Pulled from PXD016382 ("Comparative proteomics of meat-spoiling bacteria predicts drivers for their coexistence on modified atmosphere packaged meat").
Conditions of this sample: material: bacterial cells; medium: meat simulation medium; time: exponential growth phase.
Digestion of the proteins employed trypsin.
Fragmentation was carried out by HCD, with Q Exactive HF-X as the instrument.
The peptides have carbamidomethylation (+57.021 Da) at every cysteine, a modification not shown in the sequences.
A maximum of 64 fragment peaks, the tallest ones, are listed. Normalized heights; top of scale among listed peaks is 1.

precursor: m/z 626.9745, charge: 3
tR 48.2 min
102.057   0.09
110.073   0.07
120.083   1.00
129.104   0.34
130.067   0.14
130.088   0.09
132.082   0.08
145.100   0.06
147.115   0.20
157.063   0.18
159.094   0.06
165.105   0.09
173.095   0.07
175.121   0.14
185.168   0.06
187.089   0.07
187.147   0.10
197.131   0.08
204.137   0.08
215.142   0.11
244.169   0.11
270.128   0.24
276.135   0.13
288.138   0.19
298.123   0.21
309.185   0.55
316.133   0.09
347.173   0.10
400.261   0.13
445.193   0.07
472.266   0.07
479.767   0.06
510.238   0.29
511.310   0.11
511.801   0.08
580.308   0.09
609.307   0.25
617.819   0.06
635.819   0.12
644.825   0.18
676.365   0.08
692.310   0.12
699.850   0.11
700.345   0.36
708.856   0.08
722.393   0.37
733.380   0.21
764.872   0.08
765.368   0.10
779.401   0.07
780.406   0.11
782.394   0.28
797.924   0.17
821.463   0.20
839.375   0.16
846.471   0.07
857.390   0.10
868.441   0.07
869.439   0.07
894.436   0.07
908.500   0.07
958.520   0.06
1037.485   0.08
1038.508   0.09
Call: EWFQENSHVLVYGDR, 99%
Calculated monoisotopic mass: 1877.8697 Da | Error: +17.0 ppm | Backbone bonds with an ion: 11 of 14 | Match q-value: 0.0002 | Protein match: Deoxyguanosinetriphosphate triphosphohydrolase (RAK27_15375, A0AAW9K611) | Protein positions: 130-144 | Organism: Carnobacterium maltaromaticum | Precursor neutral mass: 1877.902 Da
Ions assigned: imm F at 120.083, y6 at 722.393, y12-NH3^2+ at 700.345, y4 at 510.238, y13^2+ at 782.394, y5 at 609.307, b2-H2O at 298.123, y7 at 821.463, a2 at 288.138, y11^2+ at 644.825, y1 at 175.121, y11-H2O^2+ at 635.819, y12-H2O^2+ at 699.850, y3 at 347.173, b2 at 316.133, y10^2+ at 580.308, a1 at 102.057, y12^2+ at 708.856, imm H at 110.073, b3-H2O at 445.193, y8^2+ at 479.767, y8 at 958.520, imm W at 159.094